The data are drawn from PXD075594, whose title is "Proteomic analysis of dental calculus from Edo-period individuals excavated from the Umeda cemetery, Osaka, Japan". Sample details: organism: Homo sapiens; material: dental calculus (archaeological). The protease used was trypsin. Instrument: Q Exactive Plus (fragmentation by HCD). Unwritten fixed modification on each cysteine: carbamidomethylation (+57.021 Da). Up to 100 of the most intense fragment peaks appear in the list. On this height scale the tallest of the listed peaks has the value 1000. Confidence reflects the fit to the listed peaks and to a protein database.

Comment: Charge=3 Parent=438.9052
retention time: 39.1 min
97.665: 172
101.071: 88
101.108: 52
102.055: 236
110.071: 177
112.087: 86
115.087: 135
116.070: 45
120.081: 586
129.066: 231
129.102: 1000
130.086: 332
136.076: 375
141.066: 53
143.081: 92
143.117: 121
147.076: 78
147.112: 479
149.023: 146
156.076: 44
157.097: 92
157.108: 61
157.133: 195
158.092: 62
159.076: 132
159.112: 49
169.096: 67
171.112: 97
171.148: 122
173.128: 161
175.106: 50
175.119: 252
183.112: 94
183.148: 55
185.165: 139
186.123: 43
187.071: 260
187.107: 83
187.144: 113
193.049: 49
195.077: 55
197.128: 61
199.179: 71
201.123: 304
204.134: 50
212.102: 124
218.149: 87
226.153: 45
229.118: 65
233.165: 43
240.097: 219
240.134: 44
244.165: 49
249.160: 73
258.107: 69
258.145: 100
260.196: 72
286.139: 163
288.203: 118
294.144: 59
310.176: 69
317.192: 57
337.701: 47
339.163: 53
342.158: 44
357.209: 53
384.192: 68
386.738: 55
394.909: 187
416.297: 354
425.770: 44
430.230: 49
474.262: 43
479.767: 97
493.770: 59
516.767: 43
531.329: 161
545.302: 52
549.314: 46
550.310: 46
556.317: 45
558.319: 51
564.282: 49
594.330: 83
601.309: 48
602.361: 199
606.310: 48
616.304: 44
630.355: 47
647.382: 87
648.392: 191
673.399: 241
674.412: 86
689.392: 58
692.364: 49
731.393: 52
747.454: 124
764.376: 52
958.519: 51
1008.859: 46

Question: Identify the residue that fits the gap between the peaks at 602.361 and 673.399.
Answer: The spacing comes out at 71.038. That corresponds to alanine (A), residue mass 71.037.

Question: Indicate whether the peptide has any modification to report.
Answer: Yes, as follows: deamidation on N9.

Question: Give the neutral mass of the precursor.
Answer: Mass (neutral) 1313.694 Da, computed as (m/z − 1.00728) × 3.

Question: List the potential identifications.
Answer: EQVGEVAAN[Deamidated]IRK
Match probability: 99%

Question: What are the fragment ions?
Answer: 147.112 -> y1; 416.297 -> y3; 531.329 -> y4; 602.361 -> y5; 673.399 -> y6; 386.738 -> y7 2+; 958.519 -> y9; 479.767 -> y9 2+; 258.107 -> b2; 129.102 -> y1-H2O; 130.086 -> y1-NH3; 240.097 -> b2-H2O; 339.163 -> b3-H2O; 102.055 -> a1; 286.139 -> int. VGE; 101.071 -> imm. Q; 101.108 -> imm. K; 112.087 -> imm. R-NH3

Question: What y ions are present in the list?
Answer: y1, y3, y4, y5, y6, y7 and y9.

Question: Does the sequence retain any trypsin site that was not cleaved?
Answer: 1 found, after R11.

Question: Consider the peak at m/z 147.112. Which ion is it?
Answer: The ion y1 gives the peak at m/z 147.112; it corresponds to the last residue (K), charge 1+.